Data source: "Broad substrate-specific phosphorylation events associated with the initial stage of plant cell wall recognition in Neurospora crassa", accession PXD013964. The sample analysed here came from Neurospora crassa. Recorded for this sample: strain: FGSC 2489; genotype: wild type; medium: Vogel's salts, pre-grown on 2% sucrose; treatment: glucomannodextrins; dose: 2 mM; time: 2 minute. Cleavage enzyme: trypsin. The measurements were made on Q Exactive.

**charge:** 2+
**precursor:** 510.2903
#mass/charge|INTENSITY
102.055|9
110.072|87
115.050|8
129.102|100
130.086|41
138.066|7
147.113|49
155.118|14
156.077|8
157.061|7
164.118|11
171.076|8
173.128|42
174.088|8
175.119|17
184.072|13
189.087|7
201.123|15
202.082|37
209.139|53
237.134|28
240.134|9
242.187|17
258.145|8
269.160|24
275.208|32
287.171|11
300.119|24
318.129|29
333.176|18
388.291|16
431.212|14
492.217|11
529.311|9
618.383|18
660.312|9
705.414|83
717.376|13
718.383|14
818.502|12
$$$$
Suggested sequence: GGSLSTEIKK 99%
Calculated monoisotopic mass: 1018.5659 Da | Mass error: +0.2 ppm | Matched intensity: 54% | Bond coverage: 7 of 9 | Neutral mass: 1018.566 Da | Stretches of unproven order: T6-E7
Matched peaks: 129.102: y1-H2O; 705.414: y6; 147.113: y1; 130.086: y1-NH3; 202.082: b3; 275.208: y2; 318.129: int(STE); 300.119: int(STE-H2O); 618.383: y5; 388.291: y3; 431.212: int(LSTE); 184.072: b3-H2O; 818.502: y7; 102.055: imm. E; 240.134: int(GSL-H2O); 174.088: a3; 115.050: b2; 258.145: int(GSL)